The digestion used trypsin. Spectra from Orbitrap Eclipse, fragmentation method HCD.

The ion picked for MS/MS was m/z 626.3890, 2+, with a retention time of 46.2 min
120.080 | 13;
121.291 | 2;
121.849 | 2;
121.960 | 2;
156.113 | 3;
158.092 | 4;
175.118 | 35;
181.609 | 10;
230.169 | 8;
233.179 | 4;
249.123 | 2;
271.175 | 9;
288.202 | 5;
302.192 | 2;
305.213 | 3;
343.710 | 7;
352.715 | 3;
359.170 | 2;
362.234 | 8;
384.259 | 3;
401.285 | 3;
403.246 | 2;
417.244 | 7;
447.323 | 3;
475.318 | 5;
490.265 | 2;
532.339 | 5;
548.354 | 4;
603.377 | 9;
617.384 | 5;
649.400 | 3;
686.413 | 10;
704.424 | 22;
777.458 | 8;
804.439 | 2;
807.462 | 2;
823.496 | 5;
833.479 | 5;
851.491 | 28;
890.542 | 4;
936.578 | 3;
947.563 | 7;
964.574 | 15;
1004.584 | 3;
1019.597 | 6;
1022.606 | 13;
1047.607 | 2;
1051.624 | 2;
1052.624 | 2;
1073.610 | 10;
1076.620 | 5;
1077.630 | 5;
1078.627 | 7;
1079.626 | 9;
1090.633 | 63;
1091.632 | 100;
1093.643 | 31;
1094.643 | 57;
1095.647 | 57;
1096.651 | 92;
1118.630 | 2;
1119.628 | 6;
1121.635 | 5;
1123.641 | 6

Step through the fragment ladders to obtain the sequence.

Since the precursor at m/z 626.3890 has charge 2+, its neutral mass is 1250.763 Da.

Reading from the C-terminal end, the y series starts at water plus a proton (19.018):
y1 175.118: +156.100 = R
y2 288.202: +113.084 = L/I
y3 401.285: +113.083 = L/I
y4 548.354: +147.069 = F
y5 649.400: +101.046 = T
y 777.458: +128.058 = a mass that would fit Q, or A + G
y 890.542: +113.084 = L/I
From the final y ion to the whole peptide (MH+): 361.23 = G with the terminal +304.21

With a proton (1.007) as the starting point, the b ladder from the N-terminus reads:
b1 362.234: +361.227 = G with the terminal +304.21
b2 475.318: +113.084 = L/I
b3 532.339: +57.021 = G
b4 603.377: +71.038 = A
b5 704.424: +101.047 = T
b6 851.491: +147.067 = F
b7 964.574: +113.083 = L/I
Spacing between the final b ion and MH+ minus water: 269.19 = a mass that would fit L/I + R

The matched peptide reads (+304.21)-GLGATFILR and has a calculated mass of 1250.767 Da. Caveat: nothing in these steps tells L from I.

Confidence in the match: very strong, 99%
Peaks accounted for: [(120.080, "immonium F"), (158.092, "y1-NH3"), (175.118, "y1"), (271.175, "y2-NH3"), (288.202, "y2"), (305.213, "tag ion"), (362.234, "b1"), (384.259, "y3-NH3"), (401.285, "y3"), (447.323, "a2"), (475.318, "b2"), (532.339, "b3"), (548.354, "y4"), (603.377, "b4"), (617.384, "precursor-H2O²⁺"), (649.400, "y5"), (686.413, "b5-H2O"), (704.424, "b5"), (777.458, "y7"), (823.496, "a6"), (833.479, "b6-H2O"), (851.491, "b6"), (890.542, "y8"), (936.578, "a7"), (964.574, "b7")]